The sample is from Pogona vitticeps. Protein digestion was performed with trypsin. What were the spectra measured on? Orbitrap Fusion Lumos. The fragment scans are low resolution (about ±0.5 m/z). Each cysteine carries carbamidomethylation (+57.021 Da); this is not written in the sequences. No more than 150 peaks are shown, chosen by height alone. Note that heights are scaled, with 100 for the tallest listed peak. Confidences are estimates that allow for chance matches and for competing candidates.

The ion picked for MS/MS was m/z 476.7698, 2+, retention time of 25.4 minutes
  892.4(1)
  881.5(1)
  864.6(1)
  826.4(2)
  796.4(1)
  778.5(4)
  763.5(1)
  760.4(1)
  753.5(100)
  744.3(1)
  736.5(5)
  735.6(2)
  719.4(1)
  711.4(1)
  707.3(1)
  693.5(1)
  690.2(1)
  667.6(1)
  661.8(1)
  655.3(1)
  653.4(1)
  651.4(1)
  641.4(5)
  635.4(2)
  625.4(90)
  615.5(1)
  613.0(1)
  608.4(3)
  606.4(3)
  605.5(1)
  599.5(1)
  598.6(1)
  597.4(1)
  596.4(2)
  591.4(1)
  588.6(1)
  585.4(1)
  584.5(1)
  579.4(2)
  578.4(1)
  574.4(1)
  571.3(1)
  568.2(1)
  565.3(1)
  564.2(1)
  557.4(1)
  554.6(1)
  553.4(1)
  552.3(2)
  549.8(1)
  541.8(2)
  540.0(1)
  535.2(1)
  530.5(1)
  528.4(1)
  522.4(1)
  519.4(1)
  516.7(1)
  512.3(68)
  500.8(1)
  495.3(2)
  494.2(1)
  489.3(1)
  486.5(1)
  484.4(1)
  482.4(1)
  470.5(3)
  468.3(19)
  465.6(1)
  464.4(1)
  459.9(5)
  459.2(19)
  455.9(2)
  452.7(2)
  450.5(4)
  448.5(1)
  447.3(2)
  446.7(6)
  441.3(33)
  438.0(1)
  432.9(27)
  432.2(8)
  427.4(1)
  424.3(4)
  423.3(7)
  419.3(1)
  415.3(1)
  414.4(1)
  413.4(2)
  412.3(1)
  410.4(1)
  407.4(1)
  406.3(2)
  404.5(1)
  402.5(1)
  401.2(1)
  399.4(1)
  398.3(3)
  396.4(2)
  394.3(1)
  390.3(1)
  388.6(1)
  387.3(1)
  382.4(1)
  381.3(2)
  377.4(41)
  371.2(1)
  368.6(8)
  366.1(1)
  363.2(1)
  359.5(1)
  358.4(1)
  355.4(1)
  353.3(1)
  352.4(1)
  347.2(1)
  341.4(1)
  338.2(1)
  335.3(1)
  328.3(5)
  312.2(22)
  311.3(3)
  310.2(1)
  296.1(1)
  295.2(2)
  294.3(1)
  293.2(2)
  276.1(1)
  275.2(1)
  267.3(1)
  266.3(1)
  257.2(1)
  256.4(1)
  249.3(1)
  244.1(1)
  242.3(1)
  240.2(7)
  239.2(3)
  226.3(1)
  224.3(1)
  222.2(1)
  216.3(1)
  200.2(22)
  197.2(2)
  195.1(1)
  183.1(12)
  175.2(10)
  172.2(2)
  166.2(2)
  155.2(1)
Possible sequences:
- AQKIAEHR, 0.99
Formula: C40H69N15O12 | Monoisotopic mass: 951.5250 Da | Bonds covered: 5 of 7 | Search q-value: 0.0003 | Source protein: Hsc70-interacting protein (ST13, A0A6J0T800) | Neutral mass: 951.525 Da | Order taken from the database: A1-Q2, A5-E6
Peak annotations: 753.5 y(6); 625.4 y(5); 512.3 y(4); 377.4 y(6)++; 441.3 b(4) or y(3); 312.2 y(2); 200.2 b(2); 183.1 b(2)-NH3; 175.2 y(1); 328.3 b(3); 641.4 b(6); 736.5 y(6)-NH3; 778.5 b(7); 311.3 b(3)-NH3; 608.4 y(5)-NH3; 413.4 a(4)